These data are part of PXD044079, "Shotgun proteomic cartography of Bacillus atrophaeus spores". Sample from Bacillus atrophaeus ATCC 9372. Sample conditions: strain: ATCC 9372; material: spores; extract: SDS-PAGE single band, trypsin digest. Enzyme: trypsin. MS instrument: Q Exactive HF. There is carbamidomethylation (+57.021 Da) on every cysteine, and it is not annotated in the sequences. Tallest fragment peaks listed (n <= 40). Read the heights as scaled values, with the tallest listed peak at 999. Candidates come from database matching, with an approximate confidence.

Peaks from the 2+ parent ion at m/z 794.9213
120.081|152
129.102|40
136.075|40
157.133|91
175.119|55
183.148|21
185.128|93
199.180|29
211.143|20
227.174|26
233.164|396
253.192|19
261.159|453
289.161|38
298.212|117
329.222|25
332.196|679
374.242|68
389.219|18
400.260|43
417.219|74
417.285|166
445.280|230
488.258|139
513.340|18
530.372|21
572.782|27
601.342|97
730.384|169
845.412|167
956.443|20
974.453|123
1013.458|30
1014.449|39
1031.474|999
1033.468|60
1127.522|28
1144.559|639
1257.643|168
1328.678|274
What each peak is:
ion	m/z
y1	175.12
y2	289.16
y3	417.22
y4	488.26
y5	601.34
y6	730.38
y7	845.41
y8	974.45
y9	1031.47
y10	1144.56
y10++	572.78
y11	1257.64
y12	1328.68
b2	261.16
b3	332.20
b4	445.28
y8-H2O	956.44
y9-H2O	1013.46
y9-NH3	1014.45
y10-NH3	1127.52
a2	233.16
a4	417.29
IA-CO internal	157.13
IA internal	185.13
IL-CO internal	199.18
IL internal	227.17
IAI internal	298.21
F immonium	120.08
Candidates: {"FIAILGEDELAQNR": "high"}
Formula: C70H113N19O23
Error: +1.5 ppm
Bond coverage: 12 of 13
Protein: Histidine--tRNA ligase (hisS, A0ABM5LZI4)
Protein positions: 382-395
Precursor neutral mass: 1587.828 Da
Order not fixed by the main ion series: F1-I2